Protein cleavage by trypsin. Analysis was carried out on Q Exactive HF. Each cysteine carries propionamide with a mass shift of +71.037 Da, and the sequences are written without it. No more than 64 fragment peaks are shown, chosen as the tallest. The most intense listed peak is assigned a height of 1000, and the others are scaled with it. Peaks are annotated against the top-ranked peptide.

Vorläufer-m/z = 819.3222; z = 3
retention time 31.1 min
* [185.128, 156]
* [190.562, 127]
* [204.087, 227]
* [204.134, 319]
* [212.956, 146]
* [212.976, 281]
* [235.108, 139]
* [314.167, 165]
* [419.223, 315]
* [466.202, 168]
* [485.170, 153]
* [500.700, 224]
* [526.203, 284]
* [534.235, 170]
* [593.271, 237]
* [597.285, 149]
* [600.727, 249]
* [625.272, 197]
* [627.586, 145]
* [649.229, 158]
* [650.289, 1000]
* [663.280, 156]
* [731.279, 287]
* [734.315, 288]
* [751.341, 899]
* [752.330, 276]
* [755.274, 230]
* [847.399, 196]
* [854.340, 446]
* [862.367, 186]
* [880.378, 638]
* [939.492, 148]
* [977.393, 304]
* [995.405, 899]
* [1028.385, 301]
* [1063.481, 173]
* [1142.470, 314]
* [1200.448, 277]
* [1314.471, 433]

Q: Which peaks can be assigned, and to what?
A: 204.134 (y2) | 419.223 (y4) | 466.202 (internal-DHVN) | 526.203 (b4) | 593.271 (y5) | 600.727 (b10^2) | 625.272 (b5) | 649.229 (b11-17^2) | 650.289 (y6) | 731.279 (b12^2) | 734.315 (y7-17) | 751.341 (y7) | 854.340 (b7) | 862.367 (y8-18) | 880.378 (y8) | 977.393 (y9-18) | 995.405 (y9) | 1028.385 (b8) | 1142.470 (y10) | 1200.448 (b10) | 1314.471 (b11)

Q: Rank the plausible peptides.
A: VCDHVNDCGDNFDETGCNTGK 99%
Another precursor seems to contribute: IAECSSQLAEEEEK/2 at m/z 818.87, with 185.128 (b2) | 314.167 (b3) | 534.235 (y4) | 663.280 (y5) | 847.399 (y7)